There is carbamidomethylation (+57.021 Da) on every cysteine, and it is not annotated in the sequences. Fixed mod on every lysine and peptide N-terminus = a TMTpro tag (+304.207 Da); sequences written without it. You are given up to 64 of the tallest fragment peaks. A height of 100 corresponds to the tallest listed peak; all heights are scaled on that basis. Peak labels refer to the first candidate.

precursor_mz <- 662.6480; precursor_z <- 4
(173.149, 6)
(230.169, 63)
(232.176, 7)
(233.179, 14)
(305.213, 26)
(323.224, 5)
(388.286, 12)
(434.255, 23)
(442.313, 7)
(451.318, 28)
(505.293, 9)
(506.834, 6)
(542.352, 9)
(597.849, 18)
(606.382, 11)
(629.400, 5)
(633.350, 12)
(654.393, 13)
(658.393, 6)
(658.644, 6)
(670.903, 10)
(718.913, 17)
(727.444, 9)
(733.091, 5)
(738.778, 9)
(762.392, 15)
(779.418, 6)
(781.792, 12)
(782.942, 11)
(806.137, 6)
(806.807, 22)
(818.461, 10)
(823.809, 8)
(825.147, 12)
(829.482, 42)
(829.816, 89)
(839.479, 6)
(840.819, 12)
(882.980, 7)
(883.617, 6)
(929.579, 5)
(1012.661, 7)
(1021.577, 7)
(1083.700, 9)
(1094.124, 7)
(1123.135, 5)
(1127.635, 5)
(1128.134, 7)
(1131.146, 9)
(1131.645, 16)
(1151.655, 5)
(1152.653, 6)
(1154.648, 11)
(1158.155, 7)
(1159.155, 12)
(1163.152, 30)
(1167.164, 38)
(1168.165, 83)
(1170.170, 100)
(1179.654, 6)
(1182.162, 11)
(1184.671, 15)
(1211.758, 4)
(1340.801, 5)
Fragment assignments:
y1 451.318
y2 883.617
y2^2 442.313
y3 1012.661
y3^2 506.834
y4 1083.700
y4^2 542.352
y5 1211.758
y5^2 606.382
y6 1340.801
y6^2 670.903
y7^2 727.444
y8^3 629.400
y11^3 738.778
b1 434.255
b2 505.293
b3 633.350
b4 762.392
b5^2 597.849
b6^2 654.393
b7^2 718.913
b8^2 782.942
b9^2 818.461
b10^2 882.980
b11^3 733.091
precursor-NH3^4 658.393
intact tag 305.213
precursor-NH3^4 isotope 658.644
Best match: EAQEKLEQAEKK [very strong, 99%]
PTMs: only the fixed ones
Elemental formula: C92[13C]28H203N21[15N]8O35
Mass error: -2.6 ppm
Explained intensity: 30%
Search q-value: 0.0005
Source protein: Tropomyosin beta chain (TPM2, P07951)
Location: 66-77
Species: Homo sapiens
Measured neutral mass: 2646.563 Da
Order not fixed by the main ion series: none

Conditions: The specimen is from Homo sapiens. The proteins had been digested by trypsin. These are HCD spectra acquired on Orbitrap Exploris 480.